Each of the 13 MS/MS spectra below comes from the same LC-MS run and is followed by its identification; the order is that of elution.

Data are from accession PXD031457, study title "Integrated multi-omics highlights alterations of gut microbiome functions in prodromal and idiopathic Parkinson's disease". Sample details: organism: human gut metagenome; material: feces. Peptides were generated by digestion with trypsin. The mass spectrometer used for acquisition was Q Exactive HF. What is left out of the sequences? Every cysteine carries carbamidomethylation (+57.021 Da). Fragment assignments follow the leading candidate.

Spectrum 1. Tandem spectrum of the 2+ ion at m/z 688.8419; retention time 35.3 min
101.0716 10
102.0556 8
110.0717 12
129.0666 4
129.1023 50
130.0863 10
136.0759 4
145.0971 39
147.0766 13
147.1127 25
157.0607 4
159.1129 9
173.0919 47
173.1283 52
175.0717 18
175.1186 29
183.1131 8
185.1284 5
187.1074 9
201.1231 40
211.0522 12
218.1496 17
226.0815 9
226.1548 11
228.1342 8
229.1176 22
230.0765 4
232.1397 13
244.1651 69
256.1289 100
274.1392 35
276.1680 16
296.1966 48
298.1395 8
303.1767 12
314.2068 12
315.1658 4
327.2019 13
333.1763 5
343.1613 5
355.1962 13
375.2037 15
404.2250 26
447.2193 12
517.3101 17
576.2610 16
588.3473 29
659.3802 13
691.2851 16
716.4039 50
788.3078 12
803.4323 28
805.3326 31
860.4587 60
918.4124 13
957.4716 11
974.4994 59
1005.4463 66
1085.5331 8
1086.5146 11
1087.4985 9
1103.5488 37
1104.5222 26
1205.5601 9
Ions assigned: 175.1186 -> y1 +R, 232.1397 -> y2 +G, 303.1767 -> y3 +A, 404.2250 -> y4 +T, 517.3101 -> y5 +L, 588.3473 -> y6 +A, 659.3802 -> y7 +A, 716.4039 -> y8 +G, 803.4323 -> y9 +S, 860.4587 -> y10 +G, 974.4994 -> y11 +N, 1103.5488 -> y12 +E, 175.0717 -> b2 +SS, 274.1392 -> b3 +V, 957.4716 -> y11-17, 1085.5331 -> y12-18, 1086.5146 -> y12-17, 157.0607 -> b2-18, 256.1289 -> b3-18, 147.0766 -> a2, 101.0716 -> internal GA-28, 129.0666 -> internal GA, 145.0971 -> internal TA-28, 159.1129 -> internal SV-28, 173.0919 -> internal TA, 185.1284 -> internal AL, 187.1074 -> internal SV, 201.1231 -> internal VE-28, 229.1176 -> internal VE, 343.1613 -> internal VEN, 102.0556 -> immonium E
Putative IDs:
  SSVENGSGAALTAGR, probability 0.99
Precursor mass error: +0.1 ppm
Matched intensity: 55%
Residues whose order the peaks leave open: none

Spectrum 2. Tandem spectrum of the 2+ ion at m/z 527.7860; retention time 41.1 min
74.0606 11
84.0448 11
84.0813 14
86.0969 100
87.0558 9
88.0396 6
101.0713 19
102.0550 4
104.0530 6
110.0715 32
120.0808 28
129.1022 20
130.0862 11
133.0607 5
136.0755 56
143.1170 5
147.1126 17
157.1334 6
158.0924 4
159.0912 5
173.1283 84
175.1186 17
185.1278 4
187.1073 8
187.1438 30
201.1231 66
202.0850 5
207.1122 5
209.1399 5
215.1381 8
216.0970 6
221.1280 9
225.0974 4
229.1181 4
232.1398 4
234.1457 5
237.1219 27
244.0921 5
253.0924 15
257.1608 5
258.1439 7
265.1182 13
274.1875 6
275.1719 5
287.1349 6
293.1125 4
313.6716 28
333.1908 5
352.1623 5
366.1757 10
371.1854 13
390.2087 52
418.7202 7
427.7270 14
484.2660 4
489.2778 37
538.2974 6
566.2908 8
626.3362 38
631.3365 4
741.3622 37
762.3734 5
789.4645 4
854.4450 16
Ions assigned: 175.1186 -> y1 +R, 232.1398 -> y2 +G, 333.1908 -> y3 +T, 390.2087 -> y4 +G, 489.2778 -> y5 +V, 626.3362 -> y6 +H, 313.6716 -> y6(2+), 854.4450 -> y8 +VE, 427.7270 -> y8(2+), 484.2660 -> y9(2+) +I, 201.1231 -> b2 +SI, 566.2908 -> b5 +VEH, 158.0924 -> y1-17, 418.7202 -> y8-18(2+), 173.1283 -> a2, 538.2974 -> a5, 216.0970 -> internal GTG, 229.1181 -> internal VE, 258.1439 -> internal VGT, 366.1757 -> internal VEH, 74.0606 -> immonium T, 84.0448 -> immonium E-18, 86.0969 -> immonium L/I, 102.0550 -> immonium E, 110.0715 -> immonium H
Putative IDs:
  SIVEHVGTGR, probability 0.99
Precursor mass error: +0.7 ppm
Matched intensity: 57%
Residues whose order the peaks leave open: V3-E4

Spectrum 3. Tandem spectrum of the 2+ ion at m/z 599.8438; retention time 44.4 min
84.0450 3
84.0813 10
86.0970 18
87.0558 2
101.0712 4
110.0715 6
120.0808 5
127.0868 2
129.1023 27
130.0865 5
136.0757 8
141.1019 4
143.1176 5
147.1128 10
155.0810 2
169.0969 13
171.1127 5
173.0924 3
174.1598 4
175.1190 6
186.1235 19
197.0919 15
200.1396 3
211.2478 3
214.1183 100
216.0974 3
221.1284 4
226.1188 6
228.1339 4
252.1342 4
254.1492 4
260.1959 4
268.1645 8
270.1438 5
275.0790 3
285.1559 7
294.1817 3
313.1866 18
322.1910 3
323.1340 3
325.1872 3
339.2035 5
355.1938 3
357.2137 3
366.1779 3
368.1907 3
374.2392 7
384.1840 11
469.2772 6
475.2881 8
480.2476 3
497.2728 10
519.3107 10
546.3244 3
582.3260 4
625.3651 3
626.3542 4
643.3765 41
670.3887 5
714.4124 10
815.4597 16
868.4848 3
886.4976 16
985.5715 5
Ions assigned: 147.1128 -> y1 +K, 260.1959 -> y2 +I, 374.2392 -> y3 +N, 475.2881 -> y4 +T, 546.3244 -> y5 +A, 643.3765 -> y6 +P, 322.1910 -> y6(2+), 714.4124 -> y7 +A, 815.4597 -> y8 +T, 886.4976 -> y9 +A, 985.5715 -> y10 +V, 214.1183 -> b2 +VN, 313.1866 -> b3 +V, 129.1023 -> y1-18, 130.0865 -> y1-17, 357.2137 -> y3-17, 625.3651 -> y6-18, 626.3542 -> y6-17, 868.4848 -> y9-18, 197.0919 -> b2-17, 186.1235 -> a2, 141.1019 -> internal AP-28, 143.1176 -> internal VA-28, 155.0810 -> internal AT-18, 169.0969 -> internal AP, 171.1127 -> internal VA, 173.0924 -> internal AT, 200.1396 -> internal NI-28, 216.0974 -> internal TN, 228.1339 -> internal NI, 252.1342 -> internal TAP-18, 270.1438 -> internal TAP, 285.1559 -> internal NVA, 384.1840 -> internal PATN, 497.2728 -> internal PATNI, 84.0813 -> immonium K-17, 86.0970 -> immonium L/I, 87.0558 -> immonium N
Putative IDs:
  VNVATAPATNIK, probability 0.99
Precursor mass error: +1.1 ppm
Matched intensity: 79%
Residues whose order the peaks leave open: V1-N2

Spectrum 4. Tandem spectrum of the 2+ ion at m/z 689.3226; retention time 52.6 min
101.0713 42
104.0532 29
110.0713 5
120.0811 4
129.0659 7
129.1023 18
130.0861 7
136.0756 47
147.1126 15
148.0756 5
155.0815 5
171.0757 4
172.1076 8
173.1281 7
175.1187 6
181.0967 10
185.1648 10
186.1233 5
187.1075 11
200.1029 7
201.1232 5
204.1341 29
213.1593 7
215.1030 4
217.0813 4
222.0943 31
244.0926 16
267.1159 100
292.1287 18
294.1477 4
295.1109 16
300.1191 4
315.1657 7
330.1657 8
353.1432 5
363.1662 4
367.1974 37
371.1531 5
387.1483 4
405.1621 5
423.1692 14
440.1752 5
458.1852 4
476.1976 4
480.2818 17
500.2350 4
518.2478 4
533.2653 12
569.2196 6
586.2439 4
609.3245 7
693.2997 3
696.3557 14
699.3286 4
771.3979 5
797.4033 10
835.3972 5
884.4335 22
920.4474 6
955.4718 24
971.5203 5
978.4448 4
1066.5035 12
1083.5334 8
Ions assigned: 147.1126 -> y1 +K, 204.1341 -> y2 +G, 367.1974 -> y3 +Y, 480.2818 -> y4 +L, 609.3245 -> y5 +E, 696.3557 -> y6 +S, 797.4033 -> y7 +T, 884.4335 -> y8 +S, 955.4718 -> y9 +A, 1083.5334 -> y10 +Q, 295.1109 -> b2 +MY, 423.1692 -> b3 +Q, 129.1023 -> y1-18, 130.0861 -> y1-17, 186.1233 -> y2-18, 187.1075 -> y2-17, 1066.5035 -> y10-17, 533.2653 -> y10-18(2+), 405.1621 -> b3-18, 476.1976 -> b4-18, 267.1159 -> a2, 172.1076 -> internal QA-28, 200.1029 -> internal QA, 217.0813 -> internal SE, 292.1287 -> internal YQ, 330.1657 -> internal SEL, 363.1662 -> internal YQA, 101.0713 -> immonium Q, 104.0532 -> immonium M, 136.0756 -> immonium Y
Putative IDs:
  MYQASTSELYGK, probability 0.99
Precursor mass error: +1.8 ppm
Matched intensity: 72%
Residues whose order the peaks leave open: M1-Y2

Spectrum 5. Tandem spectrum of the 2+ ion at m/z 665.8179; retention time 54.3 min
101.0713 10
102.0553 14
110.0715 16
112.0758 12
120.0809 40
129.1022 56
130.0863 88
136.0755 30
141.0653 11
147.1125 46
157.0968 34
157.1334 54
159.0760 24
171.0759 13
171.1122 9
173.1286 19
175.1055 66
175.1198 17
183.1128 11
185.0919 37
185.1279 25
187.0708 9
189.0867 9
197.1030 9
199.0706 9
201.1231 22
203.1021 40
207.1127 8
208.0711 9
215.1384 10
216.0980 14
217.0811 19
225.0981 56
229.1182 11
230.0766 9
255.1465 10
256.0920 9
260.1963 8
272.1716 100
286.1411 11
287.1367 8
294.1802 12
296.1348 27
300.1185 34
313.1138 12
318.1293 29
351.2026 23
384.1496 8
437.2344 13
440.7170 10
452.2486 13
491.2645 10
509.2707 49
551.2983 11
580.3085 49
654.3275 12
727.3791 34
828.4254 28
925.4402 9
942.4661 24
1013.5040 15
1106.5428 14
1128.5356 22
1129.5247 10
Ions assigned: 147.1125 -> y1 +K, 260.1963 -> y2 +L, 1106.5428 -> y10, 225.0981 -> b2 +SH, 296.1348 -> b3 +A, 129.1022 -> y1-18, 130.0863 -> y1-17, 197.1030 -> a2, 102.0553 -> immonium E, 110.0715 -> immonium H
Putative IDs:
  SHAVESMEEALK, probability 0.90
Precursor mass error: -1.7 ppm
Matched intensity: 23%
Residues whose order the peaks leave open: S1-H2, V4-A10

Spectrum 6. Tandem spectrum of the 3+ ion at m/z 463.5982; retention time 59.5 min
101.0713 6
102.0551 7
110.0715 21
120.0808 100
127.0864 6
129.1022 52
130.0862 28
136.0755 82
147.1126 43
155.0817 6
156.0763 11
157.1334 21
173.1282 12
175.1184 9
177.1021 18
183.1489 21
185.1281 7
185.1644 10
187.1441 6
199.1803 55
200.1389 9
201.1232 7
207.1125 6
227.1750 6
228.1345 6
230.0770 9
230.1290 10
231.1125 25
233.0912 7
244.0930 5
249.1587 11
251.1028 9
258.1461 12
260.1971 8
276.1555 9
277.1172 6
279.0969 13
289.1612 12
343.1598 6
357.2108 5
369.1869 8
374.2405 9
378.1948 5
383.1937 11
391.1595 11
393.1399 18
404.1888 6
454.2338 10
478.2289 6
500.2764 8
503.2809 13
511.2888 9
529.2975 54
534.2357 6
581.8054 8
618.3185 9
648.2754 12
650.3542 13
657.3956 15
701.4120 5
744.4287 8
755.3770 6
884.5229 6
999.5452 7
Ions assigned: 147.1126 -> y1 +K, 276.1555 -> y2 +E, 529.2975 -> y5 +PGV, 657.3956 -> y6 +K, 884.5229 -> y8 +NL, 999.5452 -> y9 +D, 500.2764 -> y9(2+), 581.8054 -> y10(2+) +Y, 227.1750 -> b2 +LI, 129.1022 -> y1-18, 130.0862 -> y1-17, 258.1461 -> y2-18, 357.2108 -> y3-18, 511.2888 -> y5-18, 199.1803 -> a2, 343.1598 -> internal DNL, 383.1937 -> internal PGVE, 393.1399 -> internal YDN, 102.0551 -> immonium E, 136.0755 -> immonium Y
Putative IDs:
  LIYDNLKPGVEK, probability 0.99
Precursor mass error: +1.2 ppm
Matched intensity: 46%
Residues whose order the peaks leave open: N5-L6, P8-V10

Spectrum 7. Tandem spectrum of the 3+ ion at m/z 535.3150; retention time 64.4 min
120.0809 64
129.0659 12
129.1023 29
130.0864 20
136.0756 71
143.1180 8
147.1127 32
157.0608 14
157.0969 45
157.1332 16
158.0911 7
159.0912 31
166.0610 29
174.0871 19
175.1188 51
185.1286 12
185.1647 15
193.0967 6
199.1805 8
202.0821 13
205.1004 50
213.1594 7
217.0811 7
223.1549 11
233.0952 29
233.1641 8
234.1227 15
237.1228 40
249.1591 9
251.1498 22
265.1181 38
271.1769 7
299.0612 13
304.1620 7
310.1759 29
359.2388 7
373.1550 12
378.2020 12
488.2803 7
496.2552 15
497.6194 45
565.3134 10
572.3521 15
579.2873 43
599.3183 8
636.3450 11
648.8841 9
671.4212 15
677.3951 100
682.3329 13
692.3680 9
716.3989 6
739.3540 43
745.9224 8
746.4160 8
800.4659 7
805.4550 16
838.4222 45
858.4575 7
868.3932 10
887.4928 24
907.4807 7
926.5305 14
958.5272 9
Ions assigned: 175.1188 -> y1 +R, 359.2388 -> y3 +AI, 488.2803 -> y4 +E, 716.3989 -> y6 +VE, 926.5305 -> y8 +PI, 648.8841 -> y11(2+) +LTR, 677.3951 -> y12(2+) +G, 745.9224 -> y13(2+) +H, 497.6194 -> y13(3+), 251.1498 -> b2 +IH, 158.0911 -> y1-17, 271.1769 -> y2-17, 599.3183 -> y5-18, 223.1549 -> a2
Putative IDs:
  IHGLTRPIVEEAIR, probability 0.99
Precursor mass error: +1.6 ppm
Matched intensity: 23%
Residues whose order the peaks leave open: L4-R6, P7-I8, V9-E10, A12-I13
Probable second peptide in the scan: TYLIPYGSR, charge 2, m/z 535.29; its peaks: 265.1181 -> b2, 378.2020 -> b3, 579.2873 -> y5, 692.3680 -> y6, 805.4550 -> y7

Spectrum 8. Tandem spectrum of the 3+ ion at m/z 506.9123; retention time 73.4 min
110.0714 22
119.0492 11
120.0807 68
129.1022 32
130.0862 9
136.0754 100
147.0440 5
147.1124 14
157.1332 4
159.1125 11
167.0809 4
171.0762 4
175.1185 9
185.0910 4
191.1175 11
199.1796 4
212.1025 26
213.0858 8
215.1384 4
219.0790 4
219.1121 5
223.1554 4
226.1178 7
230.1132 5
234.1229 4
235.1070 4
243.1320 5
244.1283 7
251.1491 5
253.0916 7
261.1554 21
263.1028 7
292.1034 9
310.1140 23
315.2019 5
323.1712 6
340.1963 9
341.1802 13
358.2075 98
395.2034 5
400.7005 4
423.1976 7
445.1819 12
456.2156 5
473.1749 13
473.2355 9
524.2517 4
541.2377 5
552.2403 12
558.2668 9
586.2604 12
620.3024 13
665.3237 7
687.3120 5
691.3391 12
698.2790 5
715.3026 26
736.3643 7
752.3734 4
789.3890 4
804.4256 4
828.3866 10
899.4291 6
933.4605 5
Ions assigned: 147.1124 -> y1 +K, 261.1554 -> y2 +N, 358.2075 -> y3 +P, 473.2355 -> y4 +D, 620.3024 -> y5 +F, 691.3391 -> y6 +A, 804.4256 -> y7 +L, 933.4605 -> y8 +E, 473.1749 -> b4, 586.2604 -> b5 +I, 715.3026 -> b6 +E, 828.3866 -> b7 +L, 899.4291 -> b8 +A, 129.1022 -> y1-18, 130.0862 -> y1-17, 244.1283 -> y2-17, 340.1963 -> y3-18, 341.1802 -> y3-17, 445.1819 -> a4, 558.2668 -> a5, 687.3120 -> a6, 185.0910 -> internal DP-28, 191.1175 -> internal AF-28, 212.1025 -> internal PN, 213.0858 -> internal DP, 215.1384 -> internal IE-28, 219.1121 -> internal AF, 223.1554 -> internal HI-28, 235.1070 -> internal FD-28, 243.1320 -> internal IE, 251.1491 -> internal HI, 253.0916 -> internal DH, 263.1028 -> internal FD, 310.1140 -> internal GDH, 423.1976 -> internal GDHI, 110.0714 -> immonium H, 120.0807 -> immonium F, 136.0754 -> immonium Y
Putative IDs:
  YGDHIELAFDPNK, probability 0.99
Precursor mass error: +0.0 ppm
Matched intensity: 81%
Residues whose order the peaks leave open: Y1-H4

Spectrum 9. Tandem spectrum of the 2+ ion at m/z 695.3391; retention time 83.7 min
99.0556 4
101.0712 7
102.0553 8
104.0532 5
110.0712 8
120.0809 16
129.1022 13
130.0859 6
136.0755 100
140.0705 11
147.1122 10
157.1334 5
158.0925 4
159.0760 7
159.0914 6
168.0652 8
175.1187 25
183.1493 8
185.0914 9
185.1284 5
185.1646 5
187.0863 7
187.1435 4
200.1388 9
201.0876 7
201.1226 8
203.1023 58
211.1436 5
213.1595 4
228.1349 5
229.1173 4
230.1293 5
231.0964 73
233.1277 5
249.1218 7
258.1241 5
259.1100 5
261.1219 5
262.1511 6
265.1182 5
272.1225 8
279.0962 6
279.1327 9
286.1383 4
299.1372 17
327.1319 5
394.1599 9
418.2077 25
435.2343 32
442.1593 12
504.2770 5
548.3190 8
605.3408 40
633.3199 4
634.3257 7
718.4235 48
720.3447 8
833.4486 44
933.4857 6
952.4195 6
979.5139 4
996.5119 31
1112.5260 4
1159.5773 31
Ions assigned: 175.1187 -> y1 +R, 435.2343 -> y3 +PY, 548.3190 -> y4 +L, 605.3408 -> y5 +G, 718.4235 -> y6 +L, 833.4486 -> y7 +D, 996.5119 -> y8 +Y, 1159.5773 -> y9 +Y, 231.0964 -> b2 +TE, 394.1599 -> b3 +Y, 158.0925 -> y1-17, 418.2077 -> y3-17, 203.1023 -> a2, 183.1493 -> internal LP-28, 201.1226 -> internal DL-28, 211.1436 -> internal LP, 229.1173 -> internal DL, 233.1277 -> internal PY-28, 261.1219 -> internal PY, 279.0962 -> internal YD, 286.1383 -> internal DLG, 299.1372 -> internal YY-28, 327.1319 -> internal YY, 442.1593 -> internal YYD, 102.0553 -> immonium E, 136.0755 -> immonium Y
Putative IDs:
  TEYYDLGLPYR, probability 0.99
Precursor mass error: +1.7 ppm
Matched intensity: 71%
Residues whose order the peaks leave open: T1-E2, P9-Y10

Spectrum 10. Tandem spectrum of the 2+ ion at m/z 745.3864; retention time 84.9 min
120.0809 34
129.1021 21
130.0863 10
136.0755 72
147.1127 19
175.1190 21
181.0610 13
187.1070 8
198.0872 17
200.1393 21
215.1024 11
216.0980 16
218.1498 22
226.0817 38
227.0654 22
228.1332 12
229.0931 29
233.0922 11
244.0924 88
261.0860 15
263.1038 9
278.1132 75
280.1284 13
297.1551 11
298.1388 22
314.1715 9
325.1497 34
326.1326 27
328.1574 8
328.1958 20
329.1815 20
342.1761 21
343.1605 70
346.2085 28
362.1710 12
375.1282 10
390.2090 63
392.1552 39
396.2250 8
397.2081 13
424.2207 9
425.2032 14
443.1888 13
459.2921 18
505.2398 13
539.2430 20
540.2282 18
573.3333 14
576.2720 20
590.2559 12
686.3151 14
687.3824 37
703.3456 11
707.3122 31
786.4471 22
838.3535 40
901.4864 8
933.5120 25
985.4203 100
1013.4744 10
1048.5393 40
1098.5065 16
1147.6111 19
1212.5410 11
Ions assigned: 147.1127 -> y1 +K, 218.1498 -> y2 +A, 346.2085 -> y3 +Q, 459.2921 -> y4 +I, 573.3333 -> y5 +N, 687.3824 -> y6 +N, 786.4471 -> y7 +V, 933.5120 -> y8 +F, 1048.5393 -> y9 +D, 1147.6111 -> y10 +V, 244.0924 -> b2 +QD, 343.1605 -> b3 +V, 129.1021 -> y1-18, 130.0863 -> y1-17, 200.1393 -> y2-18, 328.1958 -> y3-18, 329.1815 -> y3-17, 226.0817 -> b2-18, 227.0654 -> b2-17, 325.1497 -> b3-18, 326.1326 -> b3-17, 424.2207 -> b4-18, 425.2032 -> b4-17, 539.2430 -> b5-18, 540.2282 -> b5-17, 686.3151 -> b6-18, 1013.4744 -> b9-18, 216.0980 -> a2, 187.1070 -> internal DV-28, 215.1024 -> internal DV, 228.1332 -> internal NI, 229.0931 -> internal NN, 263.1038 -> internal DF, 314.1715 -> internal DVV, 342.1761 -> internal NNI, 362.1710 -> internal VDF, 120.0809 -> immonium F
Putative IDs:
  QDVVDFVNNIQAK, probability 0.99
Precursor mass error: +0.7 ppm
Matched intensity: 56%
Residues whose order the peaks leave open: Q1-D2
Probable second peptide in the scan: YNNIFMMADSGAR, charge 2, m/z 745.33; its peaks: 175.1190 -> y1, 278.1132 -> b2, 390.2090 -> y4, 392.1552 -> b3, 505.2398 -> b4, 576.2720 -> y6, 707.3122 -> y7, 838.3535 -> y8, 985.4203 -> b8, 1098.5065 -> y10, 1212.5410 -> y11

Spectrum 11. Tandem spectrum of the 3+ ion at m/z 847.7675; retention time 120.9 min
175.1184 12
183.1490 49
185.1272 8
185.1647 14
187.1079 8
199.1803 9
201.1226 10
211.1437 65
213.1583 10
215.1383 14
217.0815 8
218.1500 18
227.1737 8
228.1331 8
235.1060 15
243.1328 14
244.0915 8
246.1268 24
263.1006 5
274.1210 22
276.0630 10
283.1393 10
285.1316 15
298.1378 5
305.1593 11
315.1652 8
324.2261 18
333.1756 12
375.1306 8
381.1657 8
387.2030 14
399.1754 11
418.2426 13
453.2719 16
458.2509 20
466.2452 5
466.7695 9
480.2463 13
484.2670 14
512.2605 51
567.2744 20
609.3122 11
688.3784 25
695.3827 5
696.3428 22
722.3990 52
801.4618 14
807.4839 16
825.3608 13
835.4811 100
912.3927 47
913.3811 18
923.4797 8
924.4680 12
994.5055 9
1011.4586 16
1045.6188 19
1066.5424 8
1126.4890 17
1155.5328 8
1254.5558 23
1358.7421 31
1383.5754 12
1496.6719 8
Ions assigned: 218.1500 -> y2 +AK, 333.1756 -> y3 +D, 480.2463 -> y4 +F, 567.2744 -> y5 +S, 825.3608 -> y7 +EE, 912.3927 -> y8 +S, 1011.4586 -> y9 +V, 1126.4890 -> y10 +D, 1254.5558 -> y12 +GA, 1383.5754 -> y13 +E, 1496.6719 -> y14 +I, 285.1316 -> b2 +HF, 399.1754 -> b3 +N, 512.2605 -> b4 +L, 609.3122 -> b5 +P, 305.1593 -> b5(2+), 722.3990 -> b6 +I, 835.4811 -> b7 +I, 418.2426 -> b7(2+), 466.7695 -> b8(2+) +P, 1045.6188 -> b9 +L, 923.4797 -> b17(2+), 201.1226 -> y2-17, 315.1652 -> y3-18, 381.1657 -> b3-18, 458.2509 -> b8-17(2+), 484.2670 -> a4, 807.4839 -> a7, 183.1490 -> internal LP-28, 187.1079 -> internal VS, 199.1803 -> internal II-28, 211.1437 -> internal LP, 215.1383 -> internal IE-28, 217.0815 -> internal SE, 227.1737 -> internal II, 228.1331 -> internal NL, 235.1060 -> internal SF, 243.1328 -> internal IE, 244.0915 -> internal GAD, 263.1006 -> internal FD, 324.2261 -> internal LPI, 453.2719 -> internal PLIE
Putative IDs:
  HFNLPIIPLIEGADVSEESFDAK, probability 0.99
Precursor mass error: +0.3 ppm
Matched intensity: 74%
Residues whose order the peaks leave open: H1-F2, G12-A13, A22-K23

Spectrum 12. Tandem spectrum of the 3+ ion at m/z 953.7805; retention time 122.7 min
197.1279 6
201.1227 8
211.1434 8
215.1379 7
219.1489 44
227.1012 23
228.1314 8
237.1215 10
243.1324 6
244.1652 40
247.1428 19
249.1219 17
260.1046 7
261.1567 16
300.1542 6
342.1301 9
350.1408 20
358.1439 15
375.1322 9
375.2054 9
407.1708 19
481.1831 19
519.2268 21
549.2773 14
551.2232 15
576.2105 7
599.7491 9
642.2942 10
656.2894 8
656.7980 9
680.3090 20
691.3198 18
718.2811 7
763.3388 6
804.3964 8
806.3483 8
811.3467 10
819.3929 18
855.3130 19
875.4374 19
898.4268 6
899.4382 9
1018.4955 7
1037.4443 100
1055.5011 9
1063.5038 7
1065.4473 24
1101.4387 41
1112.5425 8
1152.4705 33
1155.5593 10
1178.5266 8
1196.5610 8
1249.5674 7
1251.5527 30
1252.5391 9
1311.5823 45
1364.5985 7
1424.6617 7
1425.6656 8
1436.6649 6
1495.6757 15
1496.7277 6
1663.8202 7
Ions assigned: 244.1652 -> y2 +PK, 375.2054 -> y3 +M, 549.2773 -> y5 +SS, 680.3090 -> y6 +M, 811.3467 -> y7 +M, 1037.4443 -> y9 +PE, 519.2268 -> y9(2+), 1152.4705 -> y10 +D, 247.1428 -> b2 +FV, 407.1708 -> b3 +C, 1101.4387 -> b9, 551.2232 -> b9(2+), 599.7491 -> b10(2+) +P, 1311.5823 -> b11 +I, 656.2894 -> b11(2+), 1424.6617 -> b12 +I, 219.1489 -> a2, 211.1434 -> internal PI, 227.1012 -> internal PE, 260.1046 -> internal VC, 342.1301 -> internal DPE, 358.1439 -> internal PEM, 375.1322 -> internal CVD, 481.1831 -> internal PHDM, 576.2105 -> internal PEMMS, 691.3198 -> internal PHDMPI, 1425.6656 -> b12 iso1
Putative IDs:
  FVCVDPHDMPIIAVIDPEMMSSMPK, probability 0.99
Precursor mass error: +0.4 ppm
Matched intensity: 59%
Residues whose order the peaks leave open: F1-V2, V4-M9, A13-I15, P17-E18, P24-K25

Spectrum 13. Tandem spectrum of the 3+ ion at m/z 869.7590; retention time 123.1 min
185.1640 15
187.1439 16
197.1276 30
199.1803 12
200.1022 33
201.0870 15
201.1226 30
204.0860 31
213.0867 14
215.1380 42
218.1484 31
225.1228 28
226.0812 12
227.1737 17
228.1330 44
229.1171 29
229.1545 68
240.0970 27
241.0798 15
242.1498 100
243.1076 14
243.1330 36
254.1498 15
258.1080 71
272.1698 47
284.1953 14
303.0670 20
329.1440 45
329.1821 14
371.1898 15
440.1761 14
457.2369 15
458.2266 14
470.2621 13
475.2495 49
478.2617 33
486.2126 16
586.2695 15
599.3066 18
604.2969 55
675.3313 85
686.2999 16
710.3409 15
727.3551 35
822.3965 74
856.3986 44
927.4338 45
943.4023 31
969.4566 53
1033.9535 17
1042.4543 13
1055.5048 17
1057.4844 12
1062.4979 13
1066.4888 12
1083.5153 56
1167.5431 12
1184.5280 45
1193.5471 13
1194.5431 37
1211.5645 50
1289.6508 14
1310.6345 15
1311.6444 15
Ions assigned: 218.1484 -> y2 +AK, 475.2495 -> y4 +QE, 604.2969 -> y5 +E, 675.3313 -> y6 +A, 822.3965 -> y7 +F, 969.4566 -> y8 +F, 1083.5153 -> y9 +N, 1211.5645 -> y10 +Q, 1310.6345 -> y11 +V, 242.1498 -> b2 +LQ, 470.2621 -> b4 +LD, 599.3066 -> b5 +E, 727.3551 -> b6 +Q, 856.3986 -> b7 +E, 927.4338 -> b8 +A, 1055.5048 -> b9 +Q, 1184.5280 -> b10 +E, 201.1226 -> y2-17, 329.1821 -> y3-18, 457.2369 -> y4-18, 458.2266 -> y4-17, 1066.4888 -> y9-17, 1193.5471 -> y10-18, 1194.5431 -> y10-17, 225.1228 -> b2-17, 710.3409 -> b6-17, 200.1022 -> internal AQ, 201.0870 -> internal EA, 215.1380 -> internal EL-28, 228.1330 -> internal VQ, 229.1171 -> internal LD, 240.0970 -> internal EQ-18, 243.1076 -> internal QN, 243.1330 -> internal EL, 258.1080 -> internal EQ, 329.1440 -> internal QEA, 371.1898 -> internal QEL, 1311.6444 -> y11 iso1
Putative IDs:
  LQLDEQEAQELVQNFFAEQEAK, probability 0.99
Precursor mass error: +2.0 ppm
Matched intensity: 72%
Residues whose order the peaks leave open: L1-Q2, L3-D4, Q19-E20, A21-K22